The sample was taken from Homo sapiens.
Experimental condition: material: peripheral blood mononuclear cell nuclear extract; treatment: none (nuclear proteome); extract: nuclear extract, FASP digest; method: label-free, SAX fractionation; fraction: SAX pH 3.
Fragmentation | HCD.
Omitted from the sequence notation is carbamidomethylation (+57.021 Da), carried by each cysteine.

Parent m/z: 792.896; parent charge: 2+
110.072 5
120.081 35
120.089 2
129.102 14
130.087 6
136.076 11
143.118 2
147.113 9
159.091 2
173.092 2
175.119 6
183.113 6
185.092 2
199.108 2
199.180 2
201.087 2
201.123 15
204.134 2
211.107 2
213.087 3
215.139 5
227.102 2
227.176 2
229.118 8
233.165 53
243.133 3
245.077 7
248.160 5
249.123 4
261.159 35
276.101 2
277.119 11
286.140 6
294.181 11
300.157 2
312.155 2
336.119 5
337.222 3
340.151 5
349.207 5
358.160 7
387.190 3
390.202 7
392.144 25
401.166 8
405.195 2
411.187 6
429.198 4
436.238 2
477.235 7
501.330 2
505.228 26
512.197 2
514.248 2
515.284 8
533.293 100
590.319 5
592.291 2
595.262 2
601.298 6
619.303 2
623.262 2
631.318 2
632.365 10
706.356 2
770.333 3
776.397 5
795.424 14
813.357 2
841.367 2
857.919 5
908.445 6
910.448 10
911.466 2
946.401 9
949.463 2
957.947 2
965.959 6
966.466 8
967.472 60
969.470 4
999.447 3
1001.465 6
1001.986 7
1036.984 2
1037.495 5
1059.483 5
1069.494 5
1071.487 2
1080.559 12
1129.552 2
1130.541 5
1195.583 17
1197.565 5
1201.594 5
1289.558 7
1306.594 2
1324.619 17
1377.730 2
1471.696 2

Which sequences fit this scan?
IFEDIGDYVPSTTK
Confidence: firm
Alternatives: none close

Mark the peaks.
147.113 y1 +K, 248.160 y2 +T, 349.207 y3 +T, 436.238 y4 +S, 533.293 y5 +P, 632.365 y6 +V, 795.424 y7 +Y, 910.448 y8 +D, 967.472 y9 +G, 1080.559 y10 +I, 1195.583 y11 +D, 1324.619 y12 +E, 1471.696 y13 +F, 261.159 b2 +IF, 390.202 b3 +E, 505.228 b4 +D, 129.102 y1-H2O, 130.087 y1-NH3, 515.284 y5-H2O, 949.463 y9-H2O, 233.165 a2, 477.235 a4, 185.092 internal PS, 201.123 internal DI-CO, 229.118 internal DI, 245.077 internal ED, 249.123 internal FE-CO, 277.119 internal FE, 286.140 internal DIG, 336.119 internal GDY, 340.151 internal EDI-H2O, 358.160 internal EDI, 387.190 internal PSTT, 392.144 internal FED, 401.166 internal DIGD, 120.081 imm(F), 136.076 imm(Y)

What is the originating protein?
Protein Red (IK, Q13123), residues 318 to 331.

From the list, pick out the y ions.
y1, y2, y3, y4, y5, y6, y7, y8, y9, y10, y11, y12 and y13.